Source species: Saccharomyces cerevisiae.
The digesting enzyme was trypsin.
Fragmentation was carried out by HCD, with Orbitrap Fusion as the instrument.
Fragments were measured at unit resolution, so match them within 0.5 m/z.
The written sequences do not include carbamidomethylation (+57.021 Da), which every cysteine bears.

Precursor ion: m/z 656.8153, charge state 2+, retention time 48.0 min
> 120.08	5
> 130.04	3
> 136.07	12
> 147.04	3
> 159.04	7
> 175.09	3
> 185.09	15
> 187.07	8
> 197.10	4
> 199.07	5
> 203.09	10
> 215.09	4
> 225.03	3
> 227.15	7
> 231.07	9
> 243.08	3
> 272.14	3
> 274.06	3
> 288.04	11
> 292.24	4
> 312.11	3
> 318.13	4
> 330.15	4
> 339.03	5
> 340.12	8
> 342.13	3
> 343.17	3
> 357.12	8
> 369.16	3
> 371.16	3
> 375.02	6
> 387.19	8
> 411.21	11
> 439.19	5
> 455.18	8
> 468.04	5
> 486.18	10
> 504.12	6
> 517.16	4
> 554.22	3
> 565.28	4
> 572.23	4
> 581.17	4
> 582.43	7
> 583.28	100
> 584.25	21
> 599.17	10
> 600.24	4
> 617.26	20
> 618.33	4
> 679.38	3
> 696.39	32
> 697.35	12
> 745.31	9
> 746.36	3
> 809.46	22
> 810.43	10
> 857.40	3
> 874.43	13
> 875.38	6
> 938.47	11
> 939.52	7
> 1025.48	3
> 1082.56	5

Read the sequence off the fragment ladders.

Since the precursor at m/z 656.8153 has charge 2+, its neutral mass is 1311.616 Da.

The y ions, taken from the C-terminus, build up from water plus a proton (19.018):
y 185.09: +166.07 = an unread stretch
y 387.19: +202.10 = tentatively A + M, or D + S, or T + T, order unknown
y 583.28: +196.09 = tentatively P + V, order unknown
y 696.39: +113.11 = L/I
y 809.46: +113.07 = L/I
y 938.47: +129.01 = E
y 1025.48: +87.01 = S
y 1082.56: +57.08 = G
Taking the last y ion from MH+ leaves 230.06 = tentatively D + D, or E + T, or M + V, order unknown

b ions read from the N-terminal end; the starting point is a proton (1.007):
b2 231.07: +230.06 = tentatively D + D, or E + T, or M + V, order unknown
b3 288.04: +56.97 = G
b4 375.02: +86.98 = S
b5 504.12: +129.10 = E
b6 617.26: +113.14 = L/I

Sequence with mass gaps: {230.06}GSELL{196.09}{202.10}{166.07}. Any L could be I.

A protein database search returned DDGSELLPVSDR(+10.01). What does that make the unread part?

The gap of 230.06 is DD, calculated 230.054.
The gap of 196.09 is PV, calculated 196.121.
The gap of 202.10 is SD, calculated 202.059.
The gap of 166.07 is R(+10.01), calculated 166.109.
Its calculated mass is 1311.618 Da, and the precursor gives 1311.616.

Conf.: secure, 99%
Assignments: 185.09 -> y1, 203.09 -> a2, 231.07 -> b2, 288.04 -> b3, 357.12 -> b4-18, 369.16 -> y3-18, 375.02 -> b4, 387.19 -> y3, 486.18 -> b5-18 or y4, 504.12 -> b5, 565.28 -> y5-18, 583.28 -> y5, 584.25 -> y5 13C, 599.17 -> b6-18, 600.24 -> b6-18 13C, 617.26 -> b6, 618.33 -> b6 13C, 679.38 -> y6-17, 696.39 -> y6, 697.35 -> y6 13C, 809.46 -> y7, 810.43 -> y7 13C, 938.47 -> y8, 939.52 -> y8 13C, 1025.48 -> y9, 1082.56 -> y10